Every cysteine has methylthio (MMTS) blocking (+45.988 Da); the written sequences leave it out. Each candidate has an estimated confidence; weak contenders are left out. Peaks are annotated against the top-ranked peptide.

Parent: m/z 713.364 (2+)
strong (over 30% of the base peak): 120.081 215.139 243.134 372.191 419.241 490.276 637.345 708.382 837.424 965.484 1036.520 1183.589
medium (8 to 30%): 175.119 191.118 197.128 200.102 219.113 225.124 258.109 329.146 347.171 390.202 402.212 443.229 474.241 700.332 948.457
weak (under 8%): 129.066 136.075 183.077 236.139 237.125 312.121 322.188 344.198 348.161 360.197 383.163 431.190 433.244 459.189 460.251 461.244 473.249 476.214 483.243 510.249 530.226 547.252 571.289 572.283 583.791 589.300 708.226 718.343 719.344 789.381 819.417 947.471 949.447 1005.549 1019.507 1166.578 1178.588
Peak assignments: y1 at 175.119; y2 at 322.188; y3 at 419.241; y4 at 490.276; y5 at 637.345; y6 at 708.382; y7 at 837.424; y8 at 965.484; y8++ at 483.243; y9 at 1036.520; y10 at 1183.589; b2 at 243.134; b3 at 390.202; b4 at 461.244; b5 at 589.300; b6 at 718.343; b7 at 789.381; y3-NH3 at 402.212; y4-NH3 at 473.249; y7-H2O at 819.417; y8-H2O at 947.471; y8-NH3 at 948.457; y8-H2O++ at 474.241; y9-NH3++ at 510.249; y10-NH3++ at 583.791; b2-H2O at 225.124; b3-H2O at 372.191; b4-H2O at 443.229; b5-H2O at 571.289; b6-H2O at 700.332; a2 at 215.139; a4 at 433.244; internal FA-CO at 191.118; internal AQ at 200.102; internal FA at 219.113; internal QE at 258.109; internal AQE at 329.146; internal FAQ at 347.171; internal FAQE at 476.214; F immonium at 120.081
Proposed sequence: EIFAQEAFAPFR (0.99)
PTMs: none
Molecular formula: C68H96N16O18
Bond coverage: 10 of 11
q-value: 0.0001
Measured neutral mass: 1424.713 Da
Stretches of unproven order: E1-I2

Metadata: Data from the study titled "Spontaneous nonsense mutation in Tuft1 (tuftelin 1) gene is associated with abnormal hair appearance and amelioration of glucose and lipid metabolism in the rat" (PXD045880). Sample organism: Rattus norvegicus. Liver powder solubilised in 1% SDS, reduced with TCEP, alkylated with MMTS, SP4 cleanup, Lys-C/trypsin digestion, C18 desalting; 50 cm C18 nanoLC, 120 min gradient, Orbitrap Exploris 480 DDA with FAIMS (-40/-60 V). Recorded for this sample: strain: BXH6 recombinant inbred; material: liver; genotype: Tuft1 nonsense mutant. Digestion of the proteins employed trypsin. How were the spectra acquired? On Orbitrap Exploris 480, using HCD.